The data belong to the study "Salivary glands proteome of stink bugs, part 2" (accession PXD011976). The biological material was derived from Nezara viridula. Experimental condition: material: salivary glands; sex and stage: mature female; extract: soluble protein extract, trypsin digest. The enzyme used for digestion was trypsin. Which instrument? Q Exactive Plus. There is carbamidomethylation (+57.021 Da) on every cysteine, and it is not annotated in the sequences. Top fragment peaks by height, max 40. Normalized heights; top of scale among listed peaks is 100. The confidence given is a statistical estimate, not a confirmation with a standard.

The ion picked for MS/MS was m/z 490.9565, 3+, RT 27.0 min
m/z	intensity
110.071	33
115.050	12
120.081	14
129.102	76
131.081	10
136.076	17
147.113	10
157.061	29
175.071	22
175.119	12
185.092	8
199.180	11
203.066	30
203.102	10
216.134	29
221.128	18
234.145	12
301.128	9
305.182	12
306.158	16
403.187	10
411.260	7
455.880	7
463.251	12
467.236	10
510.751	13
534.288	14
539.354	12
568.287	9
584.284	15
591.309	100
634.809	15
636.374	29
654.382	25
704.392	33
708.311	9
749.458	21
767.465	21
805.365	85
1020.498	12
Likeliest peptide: EVKPSILIGASAASK
Conf.: 0.99
Modifications: none; Calculated mass: 1469.8453 Da; Precursor mass error: +1.6 ppm; Explained intensity: 47%; Bonds covered: 8 of 14; Source protein: Malic enzyme (NEZAVI_LOCUS13784, A0A9P0HMS0); Residues: 408-422; Protein's organism: Nezara viridula; Order not shown by the fragments: E1-I6, S11-A12
Marked peaks: 129.10 = y1-H2O+, 147.11 = y1+, 216.13 = y2-H2O+, 234.15 = y2+, 305.18 = y3+, 411.26 = int. PSIL, 463.25 = y5+, 534.29 = y6+, 591.31 = y7+, 636.37 = b6-H2O+, 654.38 = b6+, 704.39 = y8+, 749.46 = b7-H2O+, 767.47 = b7+